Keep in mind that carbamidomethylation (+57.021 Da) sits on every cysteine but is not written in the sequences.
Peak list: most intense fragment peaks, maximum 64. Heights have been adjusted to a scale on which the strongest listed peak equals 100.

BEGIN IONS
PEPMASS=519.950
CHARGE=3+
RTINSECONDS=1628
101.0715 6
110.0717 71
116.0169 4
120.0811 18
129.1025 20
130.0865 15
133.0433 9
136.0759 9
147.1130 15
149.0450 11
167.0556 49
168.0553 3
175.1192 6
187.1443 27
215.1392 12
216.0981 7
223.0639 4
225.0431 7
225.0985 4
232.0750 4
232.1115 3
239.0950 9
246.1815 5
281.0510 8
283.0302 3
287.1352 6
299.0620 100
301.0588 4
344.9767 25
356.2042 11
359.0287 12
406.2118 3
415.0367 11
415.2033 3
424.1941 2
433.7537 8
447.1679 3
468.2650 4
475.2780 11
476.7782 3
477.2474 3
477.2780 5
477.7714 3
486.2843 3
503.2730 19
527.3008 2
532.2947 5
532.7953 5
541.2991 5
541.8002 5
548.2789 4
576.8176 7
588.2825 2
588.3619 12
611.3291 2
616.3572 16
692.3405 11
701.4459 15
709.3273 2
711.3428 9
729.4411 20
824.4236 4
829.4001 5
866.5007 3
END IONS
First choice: RAQFILHSQACVK - 0.99
Chemical formula: C68H112N22O18S | Monoisotopic mass: 1556.8246 Da | Explained intensity: 49% | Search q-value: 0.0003 | Taxon: Equus caballus | Precursor neutral mass: 1556.828 Da | Stretches of unproven order: R1-Q3, S8-Q9
Assignments:
m/z 147.1130: y1
m/z 246.1815: y2
m/z 406.2118: y3
m/z 477.2474: y4
m/z 692.3405: y6
m/z 829.4001: y7
m/z 415.2033: y7(2+)
m/z 356.2042: b3
m/z 503.2730: b4
m/z 616.3572: b5
m/z 729.4411: b6
m/z 866.5007: b7
m/z 433.7537: b7(2+)
m/z 541.2991: b9(2+)
m/z 576.8176: b10(2+)
m/z 129.1025: y1-18
m/z 130.0865: y1-17
m/z 588.2825: y5-17
m/z 468.2650: b8-18(2+)
m/z 532.2947: b9-18(2+)
m/z 475.2780: a4
m/z 588.3619: a5
m/z 701.4459: a6
m/z 287.1352: int. SQA
m/z 424.1941: int. HSQA
m/z 447.1679: int. SQAC
m/z 101.0715: immonium Q
m/z 110.0717: immonium H
m/z 120.0811: immonium F
m/z 133.0433: immonium C(cam)
m/z 532.7953: b9-18(2+) 13C
m/z 541.8002: b9(2+) 13C

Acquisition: The sample under study is from Equus caballus. Experimental condition: material: synovial fluid; extract: native (no depletion). Digestion was done with trypsin. The experiment used Q Exactive as its mass spectrometer.